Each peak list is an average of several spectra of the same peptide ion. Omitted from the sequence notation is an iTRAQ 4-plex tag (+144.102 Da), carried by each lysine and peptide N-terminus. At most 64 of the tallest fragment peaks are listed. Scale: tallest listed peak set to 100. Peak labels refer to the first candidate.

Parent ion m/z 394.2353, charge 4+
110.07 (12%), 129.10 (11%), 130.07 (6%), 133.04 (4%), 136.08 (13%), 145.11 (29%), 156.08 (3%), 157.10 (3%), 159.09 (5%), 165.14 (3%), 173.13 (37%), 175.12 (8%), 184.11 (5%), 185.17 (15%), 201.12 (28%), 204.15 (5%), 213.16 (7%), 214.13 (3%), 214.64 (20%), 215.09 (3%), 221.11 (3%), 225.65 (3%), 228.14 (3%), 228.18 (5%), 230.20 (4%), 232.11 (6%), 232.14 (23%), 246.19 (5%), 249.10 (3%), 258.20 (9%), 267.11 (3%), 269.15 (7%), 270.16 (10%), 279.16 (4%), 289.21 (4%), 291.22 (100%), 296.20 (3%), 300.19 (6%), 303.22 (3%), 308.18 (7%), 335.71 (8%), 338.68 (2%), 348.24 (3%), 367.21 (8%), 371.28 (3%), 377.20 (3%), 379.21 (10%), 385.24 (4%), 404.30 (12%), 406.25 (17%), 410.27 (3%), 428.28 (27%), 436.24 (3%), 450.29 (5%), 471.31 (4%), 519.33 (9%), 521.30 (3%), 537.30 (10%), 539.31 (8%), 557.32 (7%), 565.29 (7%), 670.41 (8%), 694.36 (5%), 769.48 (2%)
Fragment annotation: y(1) = 291.22, y(2) = 428.28, y(2)++ = 214.64, y(3) = 557.32, y(3)++ = 279.16, y(4) = 670.41, y(4)++ = 335.71, y(5) = 769.48, y(5)++ = 385.24, b(1) = 232.14, y(2)-H2O = 410.27, y(3)-H2O = 539.31, y(3)-H2O++ = 270.16, b(2)-H2O = 377.20, a(1) = 204.15, a(2) = 367.21, internal LS-CO = 173.13, internal LV-CO = 185.17, internal LS = 201.12, internal LV = 213.16, internal EH-H2O = 249.10, internal EH = 267.11, internal SLV = 300.19, imm(H) = 110.07, imm(Y) = 136.08, whole tag = 145.11
Putative peptide: SYPLSLVLEHK (confidence 99%)
Formula: C68[13C]6H120N16[15N]2O19; Calculated mass: 1572.9119 Da; Explained intensity: 65%; Bond coverage: 6 of 10; From protein: Cytoadherence-linked asexual protein 3.1 (CLAG3.1, O77310); Residues: 714-724; Protein's organism: Plasmodium falciparum

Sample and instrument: Source organism: Plasmodium falciparum. The technique used to fragment the peptides was HCD.